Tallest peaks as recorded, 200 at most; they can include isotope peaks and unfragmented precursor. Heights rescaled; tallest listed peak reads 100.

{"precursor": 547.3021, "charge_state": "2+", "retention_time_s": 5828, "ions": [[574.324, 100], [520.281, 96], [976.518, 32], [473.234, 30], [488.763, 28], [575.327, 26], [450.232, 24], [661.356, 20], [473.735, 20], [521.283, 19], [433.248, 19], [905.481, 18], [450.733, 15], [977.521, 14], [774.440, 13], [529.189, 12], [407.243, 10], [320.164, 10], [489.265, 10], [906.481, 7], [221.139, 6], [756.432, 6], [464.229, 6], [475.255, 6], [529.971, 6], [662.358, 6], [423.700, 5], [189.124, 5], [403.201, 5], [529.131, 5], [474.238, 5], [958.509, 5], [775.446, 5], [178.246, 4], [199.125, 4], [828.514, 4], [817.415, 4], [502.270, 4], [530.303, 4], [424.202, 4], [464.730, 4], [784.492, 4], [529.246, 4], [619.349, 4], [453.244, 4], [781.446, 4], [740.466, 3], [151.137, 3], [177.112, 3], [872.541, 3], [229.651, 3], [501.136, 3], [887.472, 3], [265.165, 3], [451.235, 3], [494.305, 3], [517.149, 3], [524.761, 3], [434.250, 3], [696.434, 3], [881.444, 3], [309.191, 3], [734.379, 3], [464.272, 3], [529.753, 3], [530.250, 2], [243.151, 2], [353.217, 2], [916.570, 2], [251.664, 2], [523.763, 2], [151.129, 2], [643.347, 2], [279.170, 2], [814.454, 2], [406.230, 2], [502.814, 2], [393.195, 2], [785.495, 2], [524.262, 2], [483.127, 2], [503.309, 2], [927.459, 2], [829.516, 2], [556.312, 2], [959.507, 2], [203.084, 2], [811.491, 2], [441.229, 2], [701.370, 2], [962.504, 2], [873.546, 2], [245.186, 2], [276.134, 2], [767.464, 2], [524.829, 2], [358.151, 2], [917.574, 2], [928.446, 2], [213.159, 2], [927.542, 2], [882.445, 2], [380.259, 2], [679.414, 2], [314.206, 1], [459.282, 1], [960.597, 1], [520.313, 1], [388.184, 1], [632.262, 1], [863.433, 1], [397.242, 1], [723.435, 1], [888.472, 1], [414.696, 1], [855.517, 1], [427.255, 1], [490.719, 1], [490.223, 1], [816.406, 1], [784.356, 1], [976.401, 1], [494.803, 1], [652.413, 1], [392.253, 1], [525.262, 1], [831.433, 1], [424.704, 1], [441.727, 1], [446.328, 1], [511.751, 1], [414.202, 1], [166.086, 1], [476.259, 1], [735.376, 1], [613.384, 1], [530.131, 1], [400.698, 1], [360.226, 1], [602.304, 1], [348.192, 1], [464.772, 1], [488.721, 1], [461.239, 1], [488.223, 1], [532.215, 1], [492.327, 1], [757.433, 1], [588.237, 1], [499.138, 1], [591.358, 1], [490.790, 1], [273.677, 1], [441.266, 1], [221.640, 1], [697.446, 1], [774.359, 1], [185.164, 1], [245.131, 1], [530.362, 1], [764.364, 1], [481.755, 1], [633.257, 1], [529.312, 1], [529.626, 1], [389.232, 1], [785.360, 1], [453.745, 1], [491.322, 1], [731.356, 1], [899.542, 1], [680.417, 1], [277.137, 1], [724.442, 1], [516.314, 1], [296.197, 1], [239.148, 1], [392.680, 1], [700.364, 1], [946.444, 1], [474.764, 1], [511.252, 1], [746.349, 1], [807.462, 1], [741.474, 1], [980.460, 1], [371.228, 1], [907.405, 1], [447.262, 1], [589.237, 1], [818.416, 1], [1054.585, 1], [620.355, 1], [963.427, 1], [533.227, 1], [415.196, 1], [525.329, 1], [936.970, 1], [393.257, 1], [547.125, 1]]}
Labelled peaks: y2 +AV 189.124, y3 +M 320.164, y4 +I 433.248, y5 +S 520.281, y6 +V 619.349, y7 +D 734.379, y8 +F 881.444, b2 +VL 213.159, b3 +F 360.226, b4 +D 475.255, b5 +V 574.324, b6 +S 661.356, b7 +I 774.440, b8 +M 905.481, b9 +A 976.518, y5-H2O 502.270, y8-H2O 863.433, b5-H2O 556.312, b6-H2O 643.347, b7-H2O 756.432, b8-H2O 887.472, b9-H2O 958.509, a2 185.164, a4 447.262, MA internal 203.084, IM internal 245.131, SIMA internal 403.201, y4 isotope 434.250, b4 isotope 476.259, y5 isotope 521.283, b5 isotope 575.327, y6 isotope 620.355, b6 isotope 662.358, y7 isotope 735.376, b7-H2O isotope 757.433, b7 isotope 775.446, y8 isotope 882.445, b8-H2O isotope 888.472, b8 isotope 906.481, b9-H2O isotope 959.507, b9 isotope 977.521
Proposed peptide: VLFDVSIMAV [confident, 99%]
Error: +0.7 ppm | Protein: WD repeat-containing protein 18 (WDR18, Q9BV38) | Residues: 212-221 | Neutral mass: 1092.590 Da

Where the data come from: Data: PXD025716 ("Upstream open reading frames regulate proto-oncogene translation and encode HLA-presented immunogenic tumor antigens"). Derived from Homo sapiens. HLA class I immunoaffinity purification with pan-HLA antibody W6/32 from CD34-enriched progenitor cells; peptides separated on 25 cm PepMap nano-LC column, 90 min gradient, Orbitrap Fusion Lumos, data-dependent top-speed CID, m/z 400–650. The sample: material: CD34-enriched hematopoietic progenitor cells from mobilized blood; clinical group: benign (no hematological malignancy); extract: HLA class I peptides (W6/32 immunoaffinity); method: nano-LC-MS/MS, Orbitrap Fusion Lumos, CID, positive. No digest: the peptides were measured without adding a protease. Fragmentation method: CID.